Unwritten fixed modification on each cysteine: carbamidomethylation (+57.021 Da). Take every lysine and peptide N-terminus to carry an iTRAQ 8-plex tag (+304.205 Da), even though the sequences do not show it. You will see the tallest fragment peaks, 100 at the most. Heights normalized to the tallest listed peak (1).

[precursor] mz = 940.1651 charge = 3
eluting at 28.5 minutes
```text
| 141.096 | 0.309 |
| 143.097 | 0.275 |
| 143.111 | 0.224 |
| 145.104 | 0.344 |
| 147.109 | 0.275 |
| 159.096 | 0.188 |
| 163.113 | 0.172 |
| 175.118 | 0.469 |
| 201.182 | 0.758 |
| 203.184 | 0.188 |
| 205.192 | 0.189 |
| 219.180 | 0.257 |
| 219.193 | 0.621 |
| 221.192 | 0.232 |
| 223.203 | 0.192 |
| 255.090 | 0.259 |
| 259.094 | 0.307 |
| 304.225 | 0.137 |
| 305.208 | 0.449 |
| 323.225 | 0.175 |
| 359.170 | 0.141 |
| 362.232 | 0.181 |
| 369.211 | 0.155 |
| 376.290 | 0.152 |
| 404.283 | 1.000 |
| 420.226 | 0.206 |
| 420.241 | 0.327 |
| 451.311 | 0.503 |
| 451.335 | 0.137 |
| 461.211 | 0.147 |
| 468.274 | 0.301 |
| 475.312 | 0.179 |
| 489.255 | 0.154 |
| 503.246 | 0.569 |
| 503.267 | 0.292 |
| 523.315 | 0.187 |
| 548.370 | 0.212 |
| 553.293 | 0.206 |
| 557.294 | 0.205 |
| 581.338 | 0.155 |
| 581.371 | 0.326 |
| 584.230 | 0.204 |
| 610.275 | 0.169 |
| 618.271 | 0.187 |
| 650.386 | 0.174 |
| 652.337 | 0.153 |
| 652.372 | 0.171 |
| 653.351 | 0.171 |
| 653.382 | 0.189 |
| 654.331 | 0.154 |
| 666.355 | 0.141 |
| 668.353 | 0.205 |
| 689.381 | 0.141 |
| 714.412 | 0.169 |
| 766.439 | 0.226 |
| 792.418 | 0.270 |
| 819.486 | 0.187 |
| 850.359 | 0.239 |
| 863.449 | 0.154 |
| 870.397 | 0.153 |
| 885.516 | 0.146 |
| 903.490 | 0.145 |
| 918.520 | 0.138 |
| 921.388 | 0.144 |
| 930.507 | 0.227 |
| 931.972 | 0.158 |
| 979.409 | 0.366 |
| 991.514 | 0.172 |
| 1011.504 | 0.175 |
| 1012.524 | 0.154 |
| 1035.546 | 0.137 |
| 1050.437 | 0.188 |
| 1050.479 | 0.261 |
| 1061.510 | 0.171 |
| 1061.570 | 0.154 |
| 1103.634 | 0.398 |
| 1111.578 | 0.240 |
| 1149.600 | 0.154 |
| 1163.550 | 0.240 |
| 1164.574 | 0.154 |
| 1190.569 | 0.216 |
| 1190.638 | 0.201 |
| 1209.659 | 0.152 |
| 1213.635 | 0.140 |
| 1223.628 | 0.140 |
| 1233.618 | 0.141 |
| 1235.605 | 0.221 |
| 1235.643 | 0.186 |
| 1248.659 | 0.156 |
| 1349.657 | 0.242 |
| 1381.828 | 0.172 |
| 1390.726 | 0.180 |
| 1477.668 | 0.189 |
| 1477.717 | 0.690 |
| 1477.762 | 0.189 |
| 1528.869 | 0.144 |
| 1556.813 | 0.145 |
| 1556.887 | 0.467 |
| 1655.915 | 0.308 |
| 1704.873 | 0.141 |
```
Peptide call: DHNKPVQEVIAEMTN(+0.98)GGVDR, 0.98
PTMs: deamidation on N15 | Calculated mass: 2817.4541 Da | Precursor mass error: +6.9 ppm | Bond coverage: 12 of 19 | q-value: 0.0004 | Observed mass: 2817.473 Da | Residues the ladder does not order: N3-K4, P5-V6, M13-N15, G16-D19
Peak assignments: y1 175.12, y5 503.27, y8 850.36, y9 979.41, y10 1050.44, y11 1163.55, b1 420.24, b2 557.29, b4 1103.63, b6(2+) 650.39, b7(2+) 714.41, b8 1556.89, b9 1655.92, b15-18(2+) 1149.60, a8 1528.87

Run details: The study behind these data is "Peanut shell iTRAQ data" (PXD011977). Material from Arachis hypogaea was analysed. Conditions of this sample: run type: fraction series; material: shell; extract: high-pH reversed-phase peptide fraction; itraq channels: mixed treatment conditions. Enzymatic digestion was performed using trypsin. Tandem mass spectra were obtained on TripleTOF 5600.